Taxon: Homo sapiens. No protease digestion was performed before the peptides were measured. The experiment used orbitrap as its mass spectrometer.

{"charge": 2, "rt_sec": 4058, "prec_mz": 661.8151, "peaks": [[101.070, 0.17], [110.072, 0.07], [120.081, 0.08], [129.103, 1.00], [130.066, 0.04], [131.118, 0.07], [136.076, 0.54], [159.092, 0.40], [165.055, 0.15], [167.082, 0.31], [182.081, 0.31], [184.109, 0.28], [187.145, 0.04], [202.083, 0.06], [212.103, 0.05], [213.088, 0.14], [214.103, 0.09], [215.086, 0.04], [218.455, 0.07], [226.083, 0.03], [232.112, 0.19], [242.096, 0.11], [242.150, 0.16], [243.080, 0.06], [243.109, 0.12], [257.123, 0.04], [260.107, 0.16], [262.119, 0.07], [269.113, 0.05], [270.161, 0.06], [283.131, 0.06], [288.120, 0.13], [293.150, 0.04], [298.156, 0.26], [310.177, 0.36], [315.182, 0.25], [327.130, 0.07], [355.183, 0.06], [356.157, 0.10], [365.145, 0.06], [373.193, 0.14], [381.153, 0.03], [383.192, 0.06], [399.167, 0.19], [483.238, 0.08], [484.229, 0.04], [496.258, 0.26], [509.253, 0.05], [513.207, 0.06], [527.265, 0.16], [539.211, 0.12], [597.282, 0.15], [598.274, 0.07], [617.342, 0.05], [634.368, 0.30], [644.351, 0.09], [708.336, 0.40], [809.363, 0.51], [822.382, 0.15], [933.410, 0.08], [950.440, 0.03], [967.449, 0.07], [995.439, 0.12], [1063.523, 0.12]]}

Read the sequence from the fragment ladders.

The precursor at m/z 661.8151, charge 2+, has a neutral mass of 1321.616 Da.

y series, read from the C-terminus, beginning at water plus a proton (19.018):
y1 182.081: +163.063 = Y
y2 310.177: +128.096 = K
y3 496.258: +186.081 = W
y5 708.336: +212.078 = a gap that may be D + P (this step gives no order)
y6 822.382: +114.046 = N
y7 950.440: +128.058 = Q
y8 1063.523: +113.083 = L/I
Delta mass, final y ion to intact peptide (MH+): 259.10 = a gap that may be C + R, or M + Q (this step gives no order)

Beginning at a proton (1.007), read the b ions from the N-terminus:
b2 260.107: +259.100 = a gap that may be C + R, or M + Q (this step gives no order)
b3 373.193: +113.086 = L/I

Together the steps give (259.100 Da)LQN(212.078 Da)WKY, with each open stretch written as its mass. Each L may be isoleucine.

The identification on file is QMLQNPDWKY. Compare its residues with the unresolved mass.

- QM: calculated 259.099, observed 259.100
- PD: calculated 212.080, observed 212.078
The whole peptide comes to 1321.613 Da, against 1321.616 measured.

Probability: 99%
Annotation: Imm-Y = 136.076 | b7-H2O = 809.363 | Imm-W = 159.092 | y5 = 708.336 | y2 = 310.177 | y1 = 182.081 | NP-CO internal = 184.109 | y3 = 496.258 | WK internal = 315.182 | PDW internal = 399.167 | a2 = 232.112 | a1 = 101.070 | LQ internal = 242.150 | b2 = 260.107 | PDWK internal = 527.265 | b5-H2O = 597.282 | y6 = 822.382 | PD internal = 213.088 | b3 = 373.193 | b8-H2O = 995.439 | y8 = 1063.523 | QN internal = 243.109 | b2-H2O = 242.096 | b4-H2O = 483.238 | y7-NH3 = 933.410 | NPD internal = 327.130 | b3-H2O = 355.183 | NPDW internal = 513.207 | b2-NH3 = 243.080 | NP internal = 212.103 | b4-NH3 = 484.229 | y2-NH3 = 293.150 | y7 = 950.440